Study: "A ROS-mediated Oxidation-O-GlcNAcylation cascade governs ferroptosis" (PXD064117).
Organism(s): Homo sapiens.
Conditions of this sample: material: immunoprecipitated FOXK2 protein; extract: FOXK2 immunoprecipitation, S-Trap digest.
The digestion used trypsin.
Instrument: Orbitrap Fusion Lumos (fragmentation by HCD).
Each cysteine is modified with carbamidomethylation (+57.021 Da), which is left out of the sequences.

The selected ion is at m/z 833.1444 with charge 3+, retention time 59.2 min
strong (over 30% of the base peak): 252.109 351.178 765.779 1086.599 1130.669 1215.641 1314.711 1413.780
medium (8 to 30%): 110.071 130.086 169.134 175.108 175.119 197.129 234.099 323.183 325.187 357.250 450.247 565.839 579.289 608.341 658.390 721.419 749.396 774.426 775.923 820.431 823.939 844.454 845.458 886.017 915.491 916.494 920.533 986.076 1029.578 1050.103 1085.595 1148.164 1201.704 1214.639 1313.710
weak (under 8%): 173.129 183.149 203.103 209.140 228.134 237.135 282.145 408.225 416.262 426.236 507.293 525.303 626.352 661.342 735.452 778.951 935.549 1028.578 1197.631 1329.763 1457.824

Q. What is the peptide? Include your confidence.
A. TTPVQTVTIVQQAPLGQHQLPIK
Confidence: 99%
Also possible: none close

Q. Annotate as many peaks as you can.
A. [(110.07, "Imm-H"), (130.09, "y1-NH3"), (175.11, "a2"), (203.10, "b2"), (282.15, "b3-H2O"), (325.19, "internal-PVQ"), (357.25, "y3"), (426.24, "internal-TPVQ"), (525.30, "internal-PVQTV"), (565.84, "y10^2"), (626.35, "internal-PVQTVT"), (661.34, "internal-PLGQHQ"), (735.45, "y6"), (765.78, "y21^3"), (778.95, "y14^2"), (886.02, "y16^2"), (920.53, "y8"), (935.55, "y17^2"), (986.08, "y18^2"), (1050.10, "y19^2"), (1130.67, "y10"), (1148.16, "y21^2"), (1201.70, "y11"), (1329.76, "y12"), (1457.82, "y13")]